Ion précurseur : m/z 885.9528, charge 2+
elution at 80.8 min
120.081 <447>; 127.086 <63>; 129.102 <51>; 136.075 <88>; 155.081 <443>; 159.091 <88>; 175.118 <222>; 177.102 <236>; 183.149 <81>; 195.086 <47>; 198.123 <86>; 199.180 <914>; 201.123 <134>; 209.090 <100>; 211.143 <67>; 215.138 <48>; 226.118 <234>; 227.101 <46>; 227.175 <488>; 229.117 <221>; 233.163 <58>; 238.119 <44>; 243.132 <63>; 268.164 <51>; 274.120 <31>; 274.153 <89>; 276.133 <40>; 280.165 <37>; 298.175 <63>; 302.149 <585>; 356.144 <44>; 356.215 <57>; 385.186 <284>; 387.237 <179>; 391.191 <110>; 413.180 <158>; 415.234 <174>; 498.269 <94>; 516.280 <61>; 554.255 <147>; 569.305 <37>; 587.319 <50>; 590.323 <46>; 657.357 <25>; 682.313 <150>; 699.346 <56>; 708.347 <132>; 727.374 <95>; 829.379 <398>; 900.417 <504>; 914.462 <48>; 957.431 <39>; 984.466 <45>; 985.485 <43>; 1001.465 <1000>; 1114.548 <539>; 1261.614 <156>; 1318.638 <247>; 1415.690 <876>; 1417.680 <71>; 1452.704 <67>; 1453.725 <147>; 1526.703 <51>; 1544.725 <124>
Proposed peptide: LIEPGFLTAFQYSER
Conf.: very strong, 99%
Modified residues: none
Calculated mass: 1769.8988 Da
Precursor mass error: -4.4 ppm
Cleavages seen: 12 of 14
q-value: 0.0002
Precursor neutral mass: 1769.891 Da
Order taken from the database: S13-E14
Interpreted peaks:
175.12 → y1
391.19 → y3
554.26 → y4
682.31 → y5
829.38 → y6
900.42 → y7
1001.47 → y8
1114.55 → y9
1261.61 → y10
1318.64 → y11
1415.69 → y12
708.35 → y12²⁺
1544.73 → y13
227.18 → b2
356.22 → b3
657.36 → b6
699.35 → y12-H2O²⁺
199.18 → a2
127.09 → internal-PG-CO
155.08 → internal-PG
209.09 → internal-EP-H2O
215.14 → internal-LT
227.10 → internal-EP
243.13 → internal-IE
276.13 → internal-FQ
302.15 → internal-PGF
415.23 → internal-PGFL
516.28 → internal-PGFLT
587.32 → internal-PGFLTA
120.08 → imm. F
136.08 → imm. Y

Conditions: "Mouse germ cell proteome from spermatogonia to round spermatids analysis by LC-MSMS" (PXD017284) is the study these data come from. Organism: Mus musculus. Sample details: material: male germ cells; fraction: fraction 4. Digestion protease: trypsin. Instrument and fragmentation method: Q Exactive HF, HCD.